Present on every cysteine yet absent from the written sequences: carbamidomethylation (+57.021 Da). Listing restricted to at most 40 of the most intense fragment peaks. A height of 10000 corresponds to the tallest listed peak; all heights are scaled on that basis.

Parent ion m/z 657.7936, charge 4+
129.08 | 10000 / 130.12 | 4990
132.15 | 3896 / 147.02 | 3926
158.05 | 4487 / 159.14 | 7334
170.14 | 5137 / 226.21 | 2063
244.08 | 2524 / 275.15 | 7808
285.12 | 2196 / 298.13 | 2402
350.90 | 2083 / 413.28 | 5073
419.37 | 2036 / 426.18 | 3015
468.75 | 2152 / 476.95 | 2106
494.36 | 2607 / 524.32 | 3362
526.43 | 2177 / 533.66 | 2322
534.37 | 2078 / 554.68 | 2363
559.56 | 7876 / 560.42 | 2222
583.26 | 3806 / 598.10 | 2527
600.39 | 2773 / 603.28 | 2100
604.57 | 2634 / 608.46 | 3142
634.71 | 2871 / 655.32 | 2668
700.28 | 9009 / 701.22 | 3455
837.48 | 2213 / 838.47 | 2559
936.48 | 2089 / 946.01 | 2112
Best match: WDKIELS(ph)DDS(ph)DVEVHPNVDKK [secure, 99%]
Elemental formula: C107H168N28O45P2; Theoretical neutral mass: 2627.1194 Da; Intensity explained: 51%; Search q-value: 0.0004; Protein match: Hsp90 co-chaperone Cdc37 (CDC37, P06101)
Peak labels: 147.02 [y1]; 275.15 [y2]; 603.28 [y5]; 700.28 [y6]; 350.90 [y6++]; 837.48 [y7]; 419.37 [y7++]; 936.48 [y8]; 468.75 [y8++]; 583.26 [y10++]; 559.56 [y14+++]; 534.37 [b8++]; 129.08 [y1-H2O]; 655.32 [b5-NH3]; 476.95 [b7++ or y12-H2O+++]; 159.14 [imm W]; 701.22 [y6 13C]

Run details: Sample organism: Saccharomyces cerevisiae. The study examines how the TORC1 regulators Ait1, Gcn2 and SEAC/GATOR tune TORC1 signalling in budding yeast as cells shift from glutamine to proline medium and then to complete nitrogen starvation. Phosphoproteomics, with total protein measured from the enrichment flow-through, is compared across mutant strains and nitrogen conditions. Cleavage enzyme: trypsin. Instrument: Orbitrap Fusion Lumos. The fragment scans are low resolution (about ±0.5 m/z).